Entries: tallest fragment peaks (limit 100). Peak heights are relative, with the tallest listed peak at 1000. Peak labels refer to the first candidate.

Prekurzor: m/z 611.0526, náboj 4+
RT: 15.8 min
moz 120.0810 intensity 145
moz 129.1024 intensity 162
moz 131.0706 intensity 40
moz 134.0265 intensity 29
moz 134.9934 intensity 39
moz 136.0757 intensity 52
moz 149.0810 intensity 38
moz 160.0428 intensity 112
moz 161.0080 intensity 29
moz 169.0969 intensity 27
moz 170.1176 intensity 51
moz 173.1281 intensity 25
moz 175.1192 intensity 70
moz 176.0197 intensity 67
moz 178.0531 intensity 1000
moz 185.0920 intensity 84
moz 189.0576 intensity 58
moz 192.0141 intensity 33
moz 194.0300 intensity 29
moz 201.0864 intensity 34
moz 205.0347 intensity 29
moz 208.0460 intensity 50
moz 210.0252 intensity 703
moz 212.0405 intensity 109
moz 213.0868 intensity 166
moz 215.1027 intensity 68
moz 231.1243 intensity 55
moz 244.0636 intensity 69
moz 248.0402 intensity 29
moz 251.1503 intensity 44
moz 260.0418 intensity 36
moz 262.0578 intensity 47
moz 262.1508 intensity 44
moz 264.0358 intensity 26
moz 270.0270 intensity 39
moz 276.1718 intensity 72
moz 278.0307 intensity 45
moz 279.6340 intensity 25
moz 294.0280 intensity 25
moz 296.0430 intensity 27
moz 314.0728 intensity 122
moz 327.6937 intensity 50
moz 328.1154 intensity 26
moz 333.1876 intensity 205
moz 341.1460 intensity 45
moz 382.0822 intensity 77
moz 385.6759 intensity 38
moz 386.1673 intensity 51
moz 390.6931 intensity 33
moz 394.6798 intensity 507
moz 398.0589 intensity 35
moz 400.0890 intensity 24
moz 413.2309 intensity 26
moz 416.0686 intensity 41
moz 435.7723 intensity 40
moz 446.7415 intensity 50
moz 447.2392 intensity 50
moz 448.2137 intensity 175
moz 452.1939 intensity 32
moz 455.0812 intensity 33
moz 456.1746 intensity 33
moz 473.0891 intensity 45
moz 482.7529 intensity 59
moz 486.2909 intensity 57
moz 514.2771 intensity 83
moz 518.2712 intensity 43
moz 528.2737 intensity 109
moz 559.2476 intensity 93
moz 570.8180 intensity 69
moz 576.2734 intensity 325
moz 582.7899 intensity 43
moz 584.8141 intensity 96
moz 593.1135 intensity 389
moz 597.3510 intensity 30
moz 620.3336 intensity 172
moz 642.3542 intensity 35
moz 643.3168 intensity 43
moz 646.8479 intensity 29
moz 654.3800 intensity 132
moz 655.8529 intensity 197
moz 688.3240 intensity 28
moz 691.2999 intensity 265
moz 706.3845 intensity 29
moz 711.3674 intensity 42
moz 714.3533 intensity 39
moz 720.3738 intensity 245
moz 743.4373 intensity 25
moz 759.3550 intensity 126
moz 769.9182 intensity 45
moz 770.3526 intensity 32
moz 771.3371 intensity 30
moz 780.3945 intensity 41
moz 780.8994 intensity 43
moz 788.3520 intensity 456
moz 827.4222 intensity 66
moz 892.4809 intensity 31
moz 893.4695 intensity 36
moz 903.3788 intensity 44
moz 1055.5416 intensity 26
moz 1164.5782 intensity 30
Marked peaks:
120.0810 → imm(F)
136.0757 → imm(Y)
175.1192 → y1
185.0920 → DP-CO internal
201.0864 → AE internal
213.0868 → DP internal
215.1027 → VD internal
251.1503 → HL internal
262.1508 → y2
276.1718 → b2
279.6340 → y5-H2O++
328.1154 → DPD internal
333.1876 → y3
341.1460 → PDQ internal
385.6759 → y7-H2O++
386.1673 → y7-NH3++
394.6798 → y7++
413.2309 → b3
446.7415 → b8++
447.2392 → b8++ isotope
448.2137 → y4
452.1939 → y8++
456.1746 → DPDQ internal
528.2737 → b9++
559.2476 → y5-NH3
576.2734 → y5
584.8141 → b10++
597.3510 → b5
620.3336 → b11++
646.8479 → b12-H2O++
655.8529 → b12++
691.2999 → y6
711.3674 → b13-H2O++
720.3738 → b13++
788.3520 → y7
827.4222 → b15++
892.4809 → b8
903.3788 → y8
1055.5416 → b9
Ranking:
- FKHLATGHYLAAEVDPDQDASR (0.99)
Modifications: none; Molecular formula: C107H161N31O35; Monoisotopic mass: 2440.1771 Da; Mass error: +1.7 ppm; Share of listed intensity explained: 46%; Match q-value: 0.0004; Protein: Isoform 2 of Inositol 1,4,5-trisphosphate-gated calcium channel ITPR1 (Itpr1, P11881-2); Organism: Mus musculus; Precursor neutral mass: 2440.181 Da; Residues the ladder does not order: F1-K2, L4-A5, T6-H8

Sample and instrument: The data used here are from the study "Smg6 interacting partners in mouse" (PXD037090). Sample: Mus musculus. Sample details: material: testis lysate; treatment: immunoprecipitation with anti-SMG7. The proteins had been digested by trypsin. Fragmentation by HCD; spectra measured on LTQ Orbitrap Elite.